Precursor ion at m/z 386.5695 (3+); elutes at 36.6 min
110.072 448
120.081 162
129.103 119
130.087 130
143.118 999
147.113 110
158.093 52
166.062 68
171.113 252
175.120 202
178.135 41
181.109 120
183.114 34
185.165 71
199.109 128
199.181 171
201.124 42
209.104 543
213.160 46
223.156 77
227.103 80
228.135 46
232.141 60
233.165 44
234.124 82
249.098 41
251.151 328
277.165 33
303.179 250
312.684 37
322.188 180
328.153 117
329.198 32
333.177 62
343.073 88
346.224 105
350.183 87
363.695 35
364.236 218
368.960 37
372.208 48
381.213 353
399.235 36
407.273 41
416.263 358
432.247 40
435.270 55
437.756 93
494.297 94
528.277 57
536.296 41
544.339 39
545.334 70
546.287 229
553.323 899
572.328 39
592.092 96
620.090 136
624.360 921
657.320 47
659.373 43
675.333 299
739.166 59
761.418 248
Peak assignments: immonium H 110.072, a2 143.118, y1-NH3 158.093, b2 171.113, y1 175.120, internal HA-CO 181.109, internal VL-CO 185.165, internal HA 209.104, internal VL 213.160, internal LH-CO 223.156, y2 232.141, internal LH 251.151, y5^2+ 277.165, y3 303.179, y6^2+ 312.684, internal LHA 322.188, internal LLH 364.236, y7^2+ 381.213, y4-NH3 399.235, y4 416.263, internal LLHA 435.270, y8^2+ 437.756, y9^2+ 494.297, y5-NH3 536.296, y5 553.323, y6 624.360, y7 761.418
Peptide call: AVLLHAHLAGR
Assignment confidence: 0.99
Modifications: none
Precursor error: +3.2 ppm
Matched intensity: 69%
Protein's organism: Homo sapiens

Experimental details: This one is from Homo sapiens. For these spectra the fragmentation method was HCD.